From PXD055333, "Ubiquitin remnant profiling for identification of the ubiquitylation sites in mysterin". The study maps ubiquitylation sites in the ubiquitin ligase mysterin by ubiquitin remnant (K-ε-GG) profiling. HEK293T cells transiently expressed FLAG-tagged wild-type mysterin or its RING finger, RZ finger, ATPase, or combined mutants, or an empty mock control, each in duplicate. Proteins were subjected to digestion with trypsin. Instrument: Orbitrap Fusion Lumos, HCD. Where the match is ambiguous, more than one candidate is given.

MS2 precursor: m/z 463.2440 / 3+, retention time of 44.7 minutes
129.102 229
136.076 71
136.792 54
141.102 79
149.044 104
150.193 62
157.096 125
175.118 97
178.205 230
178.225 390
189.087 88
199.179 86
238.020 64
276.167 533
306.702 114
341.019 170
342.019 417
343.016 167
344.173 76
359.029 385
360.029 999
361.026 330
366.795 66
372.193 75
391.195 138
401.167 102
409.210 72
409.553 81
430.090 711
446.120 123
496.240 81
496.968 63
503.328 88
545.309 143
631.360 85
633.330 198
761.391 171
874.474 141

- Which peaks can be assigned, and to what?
  y1 +R = 175.118; y2 +T = 276.167; y3 +D = 391.195; y4 +K(gg) = 633.330; y5 +Q = 761.391; y6 +L = 874.474; b4 = 401.167; y5-H2O(2+) = 372.193; b5-H2O = 496.240; a2 = 157.096

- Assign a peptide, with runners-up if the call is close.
  SPDTILQK(gg)DTR (high)

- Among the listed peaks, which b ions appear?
  b4.

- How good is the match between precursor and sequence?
  Theoretical m/z 463.2440; mass error -0.1 ppm.